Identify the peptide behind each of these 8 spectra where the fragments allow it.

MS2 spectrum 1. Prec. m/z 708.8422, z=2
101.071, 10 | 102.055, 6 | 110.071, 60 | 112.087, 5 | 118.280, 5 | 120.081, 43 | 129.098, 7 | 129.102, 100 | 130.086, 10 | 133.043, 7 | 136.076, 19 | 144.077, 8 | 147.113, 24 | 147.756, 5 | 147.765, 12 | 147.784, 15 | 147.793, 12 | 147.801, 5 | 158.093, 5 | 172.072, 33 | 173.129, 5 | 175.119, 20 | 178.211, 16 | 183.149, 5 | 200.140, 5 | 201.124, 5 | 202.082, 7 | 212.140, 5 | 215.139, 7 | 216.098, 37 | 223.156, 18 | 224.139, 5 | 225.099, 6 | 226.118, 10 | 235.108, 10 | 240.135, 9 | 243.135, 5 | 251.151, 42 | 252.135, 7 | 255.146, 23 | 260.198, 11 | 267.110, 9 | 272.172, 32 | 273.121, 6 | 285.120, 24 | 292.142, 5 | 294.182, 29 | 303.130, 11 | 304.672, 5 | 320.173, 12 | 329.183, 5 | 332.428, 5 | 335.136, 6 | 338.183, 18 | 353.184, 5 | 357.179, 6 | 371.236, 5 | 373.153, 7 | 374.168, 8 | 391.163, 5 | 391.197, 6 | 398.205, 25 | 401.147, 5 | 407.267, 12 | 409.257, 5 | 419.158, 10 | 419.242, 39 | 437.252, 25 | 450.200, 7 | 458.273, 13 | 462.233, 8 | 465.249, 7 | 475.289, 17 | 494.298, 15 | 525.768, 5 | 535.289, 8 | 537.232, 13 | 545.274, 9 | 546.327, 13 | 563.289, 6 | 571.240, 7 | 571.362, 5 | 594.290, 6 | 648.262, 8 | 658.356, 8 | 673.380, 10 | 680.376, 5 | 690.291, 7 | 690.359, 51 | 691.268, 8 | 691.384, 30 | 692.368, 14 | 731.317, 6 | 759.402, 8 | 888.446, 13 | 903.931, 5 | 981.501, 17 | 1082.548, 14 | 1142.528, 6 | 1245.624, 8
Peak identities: imm. Q 101.071 | y1-H2O 129.102 | y1-NH3 130.086 | imm. Y 136.076 | y1 147.113 | y2 260.198 | y4 475.289 | y5 546.327 | y6-H2O 691.384 | y6-NH3 692.368 | y9 981.501 | y10 1082.548 | y11 1245.624
Likeliest peptide: (+42.01)-QYTSNAYASQIK picked at isotope +1 (confidence 0.60); alternatively (+42.01)-Q(+0.98)YTSNAYASQIK (confidence 0.35)
The extra dalton could be deamidation or an isotope peak.

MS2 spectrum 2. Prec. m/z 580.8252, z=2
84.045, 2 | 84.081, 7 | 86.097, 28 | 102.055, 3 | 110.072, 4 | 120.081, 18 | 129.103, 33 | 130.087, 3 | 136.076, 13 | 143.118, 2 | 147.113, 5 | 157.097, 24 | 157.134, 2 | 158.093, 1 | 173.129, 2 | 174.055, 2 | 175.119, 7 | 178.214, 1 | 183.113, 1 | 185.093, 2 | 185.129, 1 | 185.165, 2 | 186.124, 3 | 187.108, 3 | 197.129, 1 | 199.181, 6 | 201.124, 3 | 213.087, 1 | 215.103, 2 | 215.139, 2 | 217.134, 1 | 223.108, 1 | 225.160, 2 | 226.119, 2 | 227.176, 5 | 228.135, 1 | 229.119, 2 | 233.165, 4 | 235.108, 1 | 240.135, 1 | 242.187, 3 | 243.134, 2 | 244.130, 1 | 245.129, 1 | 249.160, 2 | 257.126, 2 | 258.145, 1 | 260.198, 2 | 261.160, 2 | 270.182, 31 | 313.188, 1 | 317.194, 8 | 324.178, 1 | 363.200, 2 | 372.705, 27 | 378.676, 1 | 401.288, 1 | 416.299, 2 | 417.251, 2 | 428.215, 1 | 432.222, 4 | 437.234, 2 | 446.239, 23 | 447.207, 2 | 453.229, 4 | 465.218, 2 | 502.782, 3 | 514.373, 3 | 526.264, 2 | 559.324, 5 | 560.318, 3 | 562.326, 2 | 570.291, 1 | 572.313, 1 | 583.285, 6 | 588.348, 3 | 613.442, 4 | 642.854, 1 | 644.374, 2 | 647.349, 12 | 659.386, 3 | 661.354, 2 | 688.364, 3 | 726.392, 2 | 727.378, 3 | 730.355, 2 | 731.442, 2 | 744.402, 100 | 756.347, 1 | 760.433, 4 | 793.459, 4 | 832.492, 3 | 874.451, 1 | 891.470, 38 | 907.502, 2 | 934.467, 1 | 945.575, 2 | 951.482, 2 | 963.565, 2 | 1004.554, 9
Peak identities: imm. K-NH3 84.081 | imm. L/I 86.097 | imm. F 120.081 | PS-CO internal 157.097 | y1-NH3 158.093 | y1 175.119 | PS internal 185.093 | FP-CO internal 217.134 | IF-CO internal 233.165 | KD internal 244.130 | FP internal 245.129 | IF internal 261.160 | PSK internal 313.188 | y3 317.194 | y6(2+) 324.178 | y7(2+) 372.705 | PSKD internal 428.215 | y4 432.222 | y8-H2O(2+) 437.234 | y8(2+) 446.239 | y9(2+) 502.782 | y5 560.318 | PSKDAA internal 570.291 | y6 647.349 | y7-H2O 726.392 | y7-NH3 727.378 | y7 744.402 | y8-NH3 874.451 | y8 891.470 | y9 1004.554
Likeliest peptide: (+42.01)-IIFPSKDAAR picked at isotope +1 (confidence 0.90)
Calculated mass: 1158.6397 Da

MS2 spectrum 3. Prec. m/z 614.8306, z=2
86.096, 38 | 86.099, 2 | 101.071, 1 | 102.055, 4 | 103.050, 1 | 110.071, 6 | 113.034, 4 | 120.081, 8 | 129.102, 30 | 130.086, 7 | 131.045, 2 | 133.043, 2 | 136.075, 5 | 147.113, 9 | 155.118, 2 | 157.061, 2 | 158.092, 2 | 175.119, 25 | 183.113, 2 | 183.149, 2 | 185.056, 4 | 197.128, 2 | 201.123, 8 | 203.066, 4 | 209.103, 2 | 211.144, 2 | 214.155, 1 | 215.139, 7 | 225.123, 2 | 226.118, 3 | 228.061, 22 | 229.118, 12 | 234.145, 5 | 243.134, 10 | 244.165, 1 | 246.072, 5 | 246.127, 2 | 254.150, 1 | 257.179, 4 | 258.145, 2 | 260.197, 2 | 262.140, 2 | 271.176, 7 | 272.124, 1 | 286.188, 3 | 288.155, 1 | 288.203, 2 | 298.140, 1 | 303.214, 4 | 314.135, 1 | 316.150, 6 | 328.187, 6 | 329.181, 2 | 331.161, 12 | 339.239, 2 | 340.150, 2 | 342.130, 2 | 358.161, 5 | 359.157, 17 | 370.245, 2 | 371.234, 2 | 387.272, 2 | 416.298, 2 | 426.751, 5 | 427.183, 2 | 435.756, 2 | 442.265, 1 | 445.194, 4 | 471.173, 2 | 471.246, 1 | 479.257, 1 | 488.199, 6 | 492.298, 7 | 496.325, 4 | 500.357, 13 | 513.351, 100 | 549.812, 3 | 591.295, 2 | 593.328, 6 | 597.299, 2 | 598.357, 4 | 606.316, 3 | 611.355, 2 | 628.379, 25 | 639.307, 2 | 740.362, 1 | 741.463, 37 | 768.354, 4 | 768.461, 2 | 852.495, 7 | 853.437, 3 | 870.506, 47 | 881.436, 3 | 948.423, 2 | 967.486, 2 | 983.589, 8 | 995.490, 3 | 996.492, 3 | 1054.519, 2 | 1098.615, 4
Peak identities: imm. L/I 86.096 | a1 102.055 | y1-NH3 158.092 | y1 175.119 | PI-CO internal 183.149 | DL-CO internal 201.123 | PI internal 211.144 | LE-CO internal 215.139 | LE-H2O internal 225.123 | DL internal 229.118 | LE internal 243.134 | y2-NH3 286.188 | y2 303.214 | PIK internal 339.239 | b3-H2O 340.150 | b3 358.161 | y6(2+) 371.234 | y3 416.298 | y7-H2O(2+) 426.751 | y7(2+) 435.756 | DLEL internal 471.246 | y8(2+) 492.298 | y4-NH3 496.325 | y4 513.351 | y9(2+) 549.812 | y5-NH3 611.355 | y5 628.379 | y6 741.463 | y7-H2O 852.495 | y7 870.506 | y8 983.589 | y9 1098.615
Likeliest peptide: (+42.01)-SDLELDPIKR picked at isotope +1 (confidence 0.90)
Calculated mass: 1226.6507 Da

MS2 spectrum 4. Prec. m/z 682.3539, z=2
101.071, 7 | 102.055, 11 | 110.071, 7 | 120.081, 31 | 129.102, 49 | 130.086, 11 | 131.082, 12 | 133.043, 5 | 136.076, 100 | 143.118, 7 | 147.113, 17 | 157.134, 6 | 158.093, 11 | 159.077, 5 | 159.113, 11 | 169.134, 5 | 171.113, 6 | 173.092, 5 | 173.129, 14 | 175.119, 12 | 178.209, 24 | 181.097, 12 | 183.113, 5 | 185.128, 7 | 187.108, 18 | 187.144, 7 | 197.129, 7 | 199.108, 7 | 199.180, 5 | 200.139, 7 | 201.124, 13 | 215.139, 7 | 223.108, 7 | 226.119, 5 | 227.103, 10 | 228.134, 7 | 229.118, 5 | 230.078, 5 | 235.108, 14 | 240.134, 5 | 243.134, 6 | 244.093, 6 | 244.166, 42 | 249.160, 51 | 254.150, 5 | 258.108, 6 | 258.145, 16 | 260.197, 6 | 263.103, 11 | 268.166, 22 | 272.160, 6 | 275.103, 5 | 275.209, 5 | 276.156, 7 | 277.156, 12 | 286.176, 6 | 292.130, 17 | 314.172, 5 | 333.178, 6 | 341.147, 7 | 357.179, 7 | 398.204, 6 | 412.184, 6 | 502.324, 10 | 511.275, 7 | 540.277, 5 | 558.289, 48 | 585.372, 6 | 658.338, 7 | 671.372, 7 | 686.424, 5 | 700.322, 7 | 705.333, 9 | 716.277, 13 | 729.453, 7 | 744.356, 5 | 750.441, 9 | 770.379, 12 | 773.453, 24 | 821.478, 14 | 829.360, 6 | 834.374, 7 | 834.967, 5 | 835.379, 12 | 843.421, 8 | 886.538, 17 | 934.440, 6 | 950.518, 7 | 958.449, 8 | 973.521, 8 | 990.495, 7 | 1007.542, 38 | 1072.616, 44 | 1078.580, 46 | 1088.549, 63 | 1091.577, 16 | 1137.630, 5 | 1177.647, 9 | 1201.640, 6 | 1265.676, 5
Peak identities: none made
Likeliest peptide: unidentified

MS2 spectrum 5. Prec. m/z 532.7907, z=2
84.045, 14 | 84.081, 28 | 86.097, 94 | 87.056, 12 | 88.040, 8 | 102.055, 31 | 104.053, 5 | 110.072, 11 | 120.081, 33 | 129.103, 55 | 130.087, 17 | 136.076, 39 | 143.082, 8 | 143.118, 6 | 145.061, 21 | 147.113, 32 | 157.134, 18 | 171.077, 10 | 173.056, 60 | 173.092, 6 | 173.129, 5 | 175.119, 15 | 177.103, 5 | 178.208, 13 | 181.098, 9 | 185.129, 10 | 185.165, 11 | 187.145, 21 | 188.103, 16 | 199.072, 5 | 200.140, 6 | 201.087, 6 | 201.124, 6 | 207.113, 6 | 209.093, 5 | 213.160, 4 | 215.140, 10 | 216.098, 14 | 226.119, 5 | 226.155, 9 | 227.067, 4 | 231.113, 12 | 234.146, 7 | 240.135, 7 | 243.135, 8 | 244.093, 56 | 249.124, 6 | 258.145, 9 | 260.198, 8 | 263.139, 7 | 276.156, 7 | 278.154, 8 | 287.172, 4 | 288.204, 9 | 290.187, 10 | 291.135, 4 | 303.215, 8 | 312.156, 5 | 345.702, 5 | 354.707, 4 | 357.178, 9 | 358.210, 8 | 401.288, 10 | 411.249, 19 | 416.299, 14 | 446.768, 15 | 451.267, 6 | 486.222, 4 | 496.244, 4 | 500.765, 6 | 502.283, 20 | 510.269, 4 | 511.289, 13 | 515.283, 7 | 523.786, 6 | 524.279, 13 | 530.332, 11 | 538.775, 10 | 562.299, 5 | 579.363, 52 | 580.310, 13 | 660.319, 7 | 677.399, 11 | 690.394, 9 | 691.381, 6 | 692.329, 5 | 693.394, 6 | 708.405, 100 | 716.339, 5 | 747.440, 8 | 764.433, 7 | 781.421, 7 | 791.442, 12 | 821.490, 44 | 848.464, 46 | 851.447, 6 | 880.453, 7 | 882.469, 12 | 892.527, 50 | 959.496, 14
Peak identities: imm. E-H2O 84.045 | imm. K-NH3 84.081 | imm. L/I 86.097 | imm. E 102.055 | y1-H2O 129.103 | y1-NH3 130.087 | imm. Y 136.076 | y1 147.113 | y4(2+) 290.187 | y2 303.215 | y5-H2O(2+) 345.702 | y5(2+) 354.707 | y6(2+) 411.249 | y3 416.299 | y7(2+) 446.768 | p-NH3(2+) 523.786 | p-NH3(2+) isotope 524.279 | EYLR internal 562.299 | y4 579.363 | y5-H2O 690.394 | y5-NH3 691.381 | y5 708.405 | y6 821.490 | y7 892.527
Likeliest peptide: (+42.01)-EALEYLRK picked at isotope +1 (confidence 0.90)
Calculated mass: 1062.5710 Da

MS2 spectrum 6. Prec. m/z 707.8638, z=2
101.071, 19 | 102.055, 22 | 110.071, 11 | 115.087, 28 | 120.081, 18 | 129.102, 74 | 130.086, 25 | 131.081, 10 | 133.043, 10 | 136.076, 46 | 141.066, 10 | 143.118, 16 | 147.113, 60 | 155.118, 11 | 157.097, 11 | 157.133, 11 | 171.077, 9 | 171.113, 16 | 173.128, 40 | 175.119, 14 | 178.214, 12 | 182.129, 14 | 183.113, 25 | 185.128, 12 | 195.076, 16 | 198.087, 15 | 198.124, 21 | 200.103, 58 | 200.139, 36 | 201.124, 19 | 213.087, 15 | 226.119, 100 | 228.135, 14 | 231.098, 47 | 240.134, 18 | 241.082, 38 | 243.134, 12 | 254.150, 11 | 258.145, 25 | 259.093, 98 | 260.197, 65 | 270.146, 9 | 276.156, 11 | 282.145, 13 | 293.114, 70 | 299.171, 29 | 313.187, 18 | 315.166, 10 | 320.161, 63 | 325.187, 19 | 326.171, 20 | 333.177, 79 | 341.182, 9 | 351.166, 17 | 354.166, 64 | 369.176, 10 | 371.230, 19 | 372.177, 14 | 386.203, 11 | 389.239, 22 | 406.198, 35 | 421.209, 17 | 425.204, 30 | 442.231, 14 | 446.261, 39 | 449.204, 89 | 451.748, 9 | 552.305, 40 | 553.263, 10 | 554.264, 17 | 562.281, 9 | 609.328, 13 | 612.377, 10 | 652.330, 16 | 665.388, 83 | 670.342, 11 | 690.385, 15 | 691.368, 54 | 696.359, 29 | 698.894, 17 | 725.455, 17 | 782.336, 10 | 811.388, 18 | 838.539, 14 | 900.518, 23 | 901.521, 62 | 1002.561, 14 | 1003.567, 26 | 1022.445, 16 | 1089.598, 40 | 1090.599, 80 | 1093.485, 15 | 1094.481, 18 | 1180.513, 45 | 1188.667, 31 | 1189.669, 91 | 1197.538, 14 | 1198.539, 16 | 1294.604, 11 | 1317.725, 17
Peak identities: none made
Likeliest peptide: not identified

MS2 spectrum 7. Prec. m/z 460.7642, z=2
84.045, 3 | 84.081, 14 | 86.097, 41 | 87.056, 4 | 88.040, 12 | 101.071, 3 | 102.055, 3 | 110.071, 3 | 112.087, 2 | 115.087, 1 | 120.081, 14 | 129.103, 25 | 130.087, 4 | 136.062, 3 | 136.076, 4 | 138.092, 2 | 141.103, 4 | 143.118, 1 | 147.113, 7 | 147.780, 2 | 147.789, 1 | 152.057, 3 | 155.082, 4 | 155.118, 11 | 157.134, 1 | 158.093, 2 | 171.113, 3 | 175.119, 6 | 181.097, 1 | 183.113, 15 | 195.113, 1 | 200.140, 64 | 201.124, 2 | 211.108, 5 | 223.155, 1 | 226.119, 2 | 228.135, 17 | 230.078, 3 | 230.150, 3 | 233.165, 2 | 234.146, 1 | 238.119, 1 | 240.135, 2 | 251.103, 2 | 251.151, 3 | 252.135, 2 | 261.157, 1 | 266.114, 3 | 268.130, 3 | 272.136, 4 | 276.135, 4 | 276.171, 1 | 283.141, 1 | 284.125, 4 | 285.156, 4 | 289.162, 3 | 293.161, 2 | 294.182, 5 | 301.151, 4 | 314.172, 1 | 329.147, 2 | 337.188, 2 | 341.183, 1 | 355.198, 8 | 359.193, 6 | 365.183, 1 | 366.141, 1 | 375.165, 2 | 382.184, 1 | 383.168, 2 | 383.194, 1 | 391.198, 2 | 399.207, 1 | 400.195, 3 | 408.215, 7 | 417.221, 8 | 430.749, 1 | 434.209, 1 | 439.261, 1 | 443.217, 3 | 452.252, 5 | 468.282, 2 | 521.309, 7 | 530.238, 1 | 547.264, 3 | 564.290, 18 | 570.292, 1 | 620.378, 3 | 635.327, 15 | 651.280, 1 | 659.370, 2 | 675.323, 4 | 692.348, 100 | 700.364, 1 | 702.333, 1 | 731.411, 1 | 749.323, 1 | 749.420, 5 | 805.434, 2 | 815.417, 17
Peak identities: imm. K-NH3 84.081 | imm. D 88.040 | imm. F 120.081 | y1-H2O 129.103 | y1-NH3 130.087 | a1 143.118 | y1 147.113 | b1 171.113 | a2 200.140 | b2-NH3 211.108 | b2 228.135 | GGD internal 230.078 | b3-NH3 268.130 | y2-H2O 276.171 | b3 285.156 | y2 294.182 | GDK internal 301.151 | p-NH3(2+) 452.252
Likeliest peptide: (+42.01)-KGGDKVFK (confidence 0.99)
Calculated mass: 919.5127 Da

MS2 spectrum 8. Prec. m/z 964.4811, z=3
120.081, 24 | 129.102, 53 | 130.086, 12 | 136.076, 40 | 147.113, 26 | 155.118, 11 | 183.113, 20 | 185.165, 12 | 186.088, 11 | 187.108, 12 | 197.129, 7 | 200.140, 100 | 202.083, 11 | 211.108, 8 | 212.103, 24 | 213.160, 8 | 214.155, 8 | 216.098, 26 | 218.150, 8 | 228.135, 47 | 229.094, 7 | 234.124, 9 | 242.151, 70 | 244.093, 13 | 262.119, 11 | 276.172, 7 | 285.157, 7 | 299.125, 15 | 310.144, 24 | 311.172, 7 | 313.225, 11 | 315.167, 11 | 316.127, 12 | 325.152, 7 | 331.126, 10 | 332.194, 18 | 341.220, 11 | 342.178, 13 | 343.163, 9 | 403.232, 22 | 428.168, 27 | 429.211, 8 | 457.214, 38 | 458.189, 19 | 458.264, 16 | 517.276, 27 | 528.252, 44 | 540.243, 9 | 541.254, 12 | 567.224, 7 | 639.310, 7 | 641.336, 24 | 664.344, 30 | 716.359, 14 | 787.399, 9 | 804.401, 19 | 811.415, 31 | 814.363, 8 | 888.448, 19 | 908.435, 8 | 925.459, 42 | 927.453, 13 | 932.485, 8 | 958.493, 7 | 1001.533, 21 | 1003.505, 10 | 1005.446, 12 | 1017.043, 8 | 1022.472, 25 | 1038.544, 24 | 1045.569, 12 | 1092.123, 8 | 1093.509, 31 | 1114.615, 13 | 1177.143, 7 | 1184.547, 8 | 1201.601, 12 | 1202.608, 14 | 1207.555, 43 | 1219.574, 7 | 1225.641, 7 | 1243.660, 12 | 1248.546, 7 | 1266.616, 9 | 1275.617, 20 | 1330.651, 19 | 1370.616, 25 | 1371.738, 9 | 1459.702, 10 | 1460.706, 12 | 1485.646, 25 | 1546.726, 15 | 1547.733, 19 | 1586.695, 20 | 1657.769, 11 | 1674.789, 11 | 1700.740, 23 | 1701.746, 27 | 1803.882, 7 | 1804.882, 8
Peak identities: none made
Likeliest peptide: unidentified

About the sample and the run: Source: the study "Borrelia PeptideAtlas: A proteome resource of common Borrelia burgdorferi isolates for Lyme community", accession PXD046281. Taxonomy: Borreliella burgdorferi.